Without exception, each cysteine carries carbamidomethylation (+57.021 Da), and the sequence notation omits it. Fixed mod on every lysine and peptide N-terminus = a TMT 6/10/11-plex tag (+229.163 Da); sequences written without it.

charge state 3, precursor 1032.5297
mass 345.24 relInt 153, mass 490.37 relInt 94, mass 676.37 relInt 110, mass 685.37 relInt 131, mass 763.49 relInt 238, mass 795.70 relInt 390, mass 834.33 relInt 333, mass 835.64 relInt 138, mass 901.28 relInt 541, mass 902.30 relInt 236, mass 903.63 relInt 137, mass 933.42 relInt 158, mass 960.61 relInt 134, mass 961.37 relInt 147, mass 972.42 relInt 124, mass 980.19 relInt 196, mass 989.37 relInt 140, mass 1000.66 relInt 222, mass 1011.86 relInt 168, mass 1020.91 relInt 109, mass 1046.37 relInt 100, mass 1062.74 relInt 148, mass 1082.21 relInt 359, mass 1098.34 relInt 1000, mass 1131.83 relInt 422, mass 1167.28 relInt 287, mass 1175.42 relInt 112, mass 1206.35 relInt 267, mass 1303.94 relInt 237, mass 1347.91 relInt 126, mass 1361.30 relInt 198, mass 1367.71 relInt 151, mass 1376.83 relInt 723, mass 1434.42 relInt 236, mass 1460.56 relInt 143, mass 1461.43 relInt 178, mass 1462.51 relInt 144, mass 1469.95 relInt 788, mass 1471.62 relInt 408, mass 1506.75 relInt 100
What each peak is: 490.37 y2; 676.37 y4; 763.49 y5; 834.33 y6; 933.42 y7; 1046.37 y8; 1175.42 y9; 795.70 y11 2+; 903.63 y13 2+; 960.61 y14 2+; 989.37 y15 2+; 1062.74 y16 2+; 1098.34 y17 2+; 1206.35 y19 2+; 1347.91 y22 2+; 345.24 b1; 685.37 b5; 901.28 b7; 972.42 b8; 961.37 b15 2+; 1082.21 b17 2+; 1131.83 b18 2+; 1167.28 b19 2+; 1303.94 b22 2+; 980.19 y15-H2O 2+; 902.30 b7 isotope
Proposed sequence: DGPGETDAFGNSEGKELVASGENK
Confidence in the match: confident
Lower-ranked matches: nothing close
Modifications: only the fixed ones
Chemical formula: C123[13C]12H214N31[15N]3O48
Calculated mass: 3094.5663 Da
Error: +0.3 ppm
Explained intensity: 63%
Species: Homo sapiens
Precursor neutral mass: 3094.567 Da
Order not shown by the fragments: P3-E5, T6-D7, S12-E13, G14-K15, G21-E22, N23-K24

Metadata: The biological source of the sample is Homo sapiens. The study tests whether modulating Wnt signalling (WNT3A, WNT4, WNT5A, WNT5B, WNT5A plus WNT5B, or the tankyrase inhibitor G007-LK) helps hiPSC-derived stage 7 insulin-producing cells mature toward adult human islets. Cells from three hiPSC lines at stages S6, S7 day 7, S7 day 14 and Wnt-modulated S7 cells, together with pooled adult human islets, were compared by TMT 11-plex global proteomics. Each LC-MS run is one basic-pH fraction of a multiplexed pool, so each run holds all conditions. Sample conditions: run type: fraction series; material: hiPSC-derived pancreatic endocrine cells and adult pancreatic islets (mixed in TMT pool); extract: basic pH reversed-phase peptide fraction. The protease here was trypsin. The fragmentation method was CID, and the measurements were made on Orbitrap Fusion. Expect fragment mass errors of up to 0.5 m/z.